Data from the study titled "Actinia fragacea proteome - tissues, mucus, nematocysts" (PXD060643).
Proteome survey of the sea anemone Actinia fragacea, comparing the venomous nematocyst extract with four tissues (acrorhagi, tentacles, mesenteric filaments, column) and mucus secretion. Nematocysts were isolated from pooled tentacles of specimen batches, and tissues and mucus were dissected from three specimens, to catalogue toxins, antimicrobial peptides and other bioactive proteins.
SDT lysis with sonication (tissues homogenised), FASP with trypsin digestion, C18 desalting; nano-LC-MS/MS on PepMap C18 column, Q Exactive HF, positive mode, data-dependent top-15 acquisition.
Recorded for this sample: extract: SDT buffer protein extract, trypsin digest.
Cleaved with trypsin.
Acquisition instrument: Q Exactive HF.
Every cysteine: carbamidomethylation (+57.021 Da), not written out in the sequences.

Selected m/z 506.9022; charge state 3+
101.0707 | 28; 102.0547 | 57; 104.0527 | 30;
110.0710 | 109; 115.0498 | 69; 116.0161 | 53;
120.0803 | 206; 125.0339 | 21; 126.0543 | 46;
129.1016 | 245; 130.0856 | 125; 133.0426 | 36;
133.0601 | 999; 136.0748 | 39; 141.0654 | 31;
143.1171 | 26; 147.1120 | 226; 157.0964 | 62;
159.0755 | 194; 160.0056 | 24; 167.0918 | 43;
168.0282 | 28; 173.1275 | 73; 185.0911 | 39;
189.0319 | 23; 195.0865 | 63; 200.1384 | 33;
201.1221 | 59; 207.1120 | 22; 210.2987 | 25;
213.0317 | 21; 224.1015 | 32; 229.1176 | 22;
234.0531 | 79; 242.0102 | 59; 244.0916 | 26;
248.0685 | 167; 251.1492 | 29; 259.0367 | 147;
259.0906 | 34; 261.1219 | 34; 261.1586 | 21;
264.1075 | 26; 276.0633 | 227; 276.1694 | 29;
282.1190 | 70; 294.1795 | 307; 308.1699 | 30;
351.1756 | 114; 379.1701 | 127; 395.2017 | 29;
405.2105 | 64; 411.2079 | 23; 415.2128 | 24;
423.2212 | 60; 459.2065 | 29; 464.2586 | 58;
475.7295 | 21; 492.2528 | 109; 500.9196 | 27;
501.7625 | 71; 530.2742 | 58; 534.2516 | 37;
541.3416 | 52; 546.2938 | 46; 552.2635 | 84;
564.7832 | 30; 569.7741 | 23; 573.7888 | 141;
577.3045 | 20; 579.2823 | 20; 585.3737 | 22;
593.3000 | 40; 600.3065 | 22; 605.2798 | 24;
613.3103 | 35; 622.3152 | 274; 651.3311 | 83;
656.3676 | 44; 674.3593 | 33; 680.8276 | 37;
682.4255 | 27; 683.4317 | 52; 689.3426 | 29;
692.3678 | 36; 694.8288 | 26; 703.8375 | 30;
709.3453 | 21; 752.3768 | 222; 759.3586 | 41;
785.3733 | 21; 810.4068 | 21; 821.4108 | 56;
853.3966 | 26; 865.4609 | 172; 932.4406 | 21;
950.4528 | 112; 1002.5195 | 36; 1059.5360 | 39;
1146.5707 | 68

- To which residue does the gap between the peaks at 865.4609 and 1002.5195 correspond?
  Subtraction gives 137.0586, which matches the residue mass of histidine (H) (137.0589).

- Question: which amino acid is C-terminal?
  It is lysine (K).

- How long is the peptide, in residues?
  13 residues.

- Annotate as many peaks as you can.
  147.1120 [y1 +K], 294.1795 [y2 +F], 423.2212 [y3 +E], 552.2635 [y4 +E], 651.3311 [y5 +V], 752.3768 [y6 +T], 865.4609 [y7 +L], 1002.5195 [y8 +H], 501.7625 [y8^2], 1059.5360 [y9 +G], 530.2742 [y9^2], 1146.5707 [y10 +S], 573.7888 [y10^2], 622.3152 [y11^2 +P], 415.2128 [y11^3], 276.0633 [b2 +DC], 129.1016 [y1-H2O], 130.0856 [y1-NH3], 276.1694 [y2-H2O], 405.2105 [y3-H2O], 534.2516 [y4-H2O], 564.7832 [y10-H2O^2], 613.3103 [y11-H2O^2], 248.0685 [a2], 264.1075 [int(SGH-H2O)], 282.1190 [int(SGH)], 308.1699 [int(GHL)], 379.1701 [int(PSGH)], 395.2017 [int(SGHL)], 459.2065 [int(TVEE)], 492.2528 [int(PSGHL)], 593.3000 [int(PSGHLT)], 102.0547 [E immonium], 110.0710 [H immonium], 120.0803 [F immonium], 133.0426 [C(cam) immonium]

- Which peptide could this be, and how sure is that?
    DCPSGHLTVEEFK (near certain)